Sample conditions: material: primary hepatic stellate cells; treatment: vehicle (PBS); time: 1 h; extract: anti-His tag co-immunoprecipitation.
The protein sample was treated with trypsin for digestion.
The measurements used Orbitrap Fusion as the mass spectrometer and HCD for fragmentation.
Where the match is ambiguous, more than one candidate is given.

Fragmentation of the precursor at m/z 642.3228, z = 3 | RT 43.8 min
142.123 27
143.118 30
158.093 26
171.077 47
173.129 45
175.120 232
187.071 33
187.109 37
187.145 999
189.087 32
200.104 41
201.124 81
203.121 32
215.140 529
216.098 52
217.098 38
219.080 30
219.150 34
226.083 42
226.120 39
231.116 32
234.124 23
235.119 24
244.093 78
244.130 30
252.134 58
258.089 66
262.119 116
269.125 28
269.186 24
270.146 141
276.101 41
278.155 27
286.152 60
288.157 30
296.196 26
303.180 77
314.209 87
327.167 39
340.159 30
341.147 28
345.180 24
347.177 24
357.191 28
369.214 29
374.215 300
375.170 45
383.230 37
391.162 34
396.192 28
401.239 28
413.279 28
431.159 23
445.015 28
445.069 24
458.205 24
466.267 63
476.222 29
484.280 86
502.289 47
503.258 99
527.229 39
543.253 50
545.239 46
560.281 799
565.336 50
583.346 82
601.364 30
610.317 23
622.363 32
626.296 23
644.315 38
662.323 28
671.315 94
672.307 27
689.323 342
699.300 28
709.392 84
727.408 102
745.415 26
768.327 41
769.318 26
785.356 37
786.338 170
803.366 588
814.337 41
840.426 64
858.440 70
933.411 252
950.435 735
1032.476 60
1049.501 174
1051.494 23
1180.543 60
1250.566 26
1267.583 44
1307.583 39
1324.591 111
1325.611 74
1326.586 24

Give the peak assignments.
y1 +R 175.120, y2 +Q 303.180, y3 +A 374.215, y4 +E 503.258, y4^2 252.134, y5 +G 560.281, y6 +E 689.323, y7 +N 803.366, y8 +F 950.435, y9 +V 1049.501, y10 +M 1180.543, y11 +S 1267.583, y12 +G 1324.591, b2 +TL 215.140, b3 +V 314.209, b4 +S 401.239, b5 +T 502.289, b6 +V 601.364, b8 +GS 745.415, y1-NH3 158.093, y2-NH3 286.152, y3-NH3 357.191, y5-NH3 543.253, y6-H2O 671.315, y7-H2O 785.356, y7-NH3 786.338, y8-NH3 933.411, y9-NH3 1032.476, y11-NH3 1250.566, y12-NH3 1307.583, b3-H2O 296.196, b4-H2O 383.230, b5-H2O 484.280, b6-H2O 583.346, b8-H2O 727.408, b9-H2O 858.440, a2 187.145, internal ST-H2O 171.077, internal TV-CO 173.129, internal EG 187.071, internal VS 187.109, internal ST 189.087, internal AQ 200.104, internal TV 201.124, internal MV-CO 203.121, internal NE-CO 216.098, internal SM 219.080, internal NE-H2O 226.083, internal VGS-H2O 226.120, internal MV 231.116, internal FN-CO 234.124, internal NE 244.093, internal VGS 244.130, internal FN 262.119, internal VST-H2O 270.146, internal GSM 276.101, internal VST 288.157, internal STVG 345.180, internal VGSM 375.170, internal FNE 391.162

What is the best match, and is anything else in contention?
- TLVSTVGSMVFNEGEAQR | confident

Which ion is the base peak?
The ion at m/z 187.145 is a2, corresponding to the first 2 residues (TL), charge 1+, minus CO.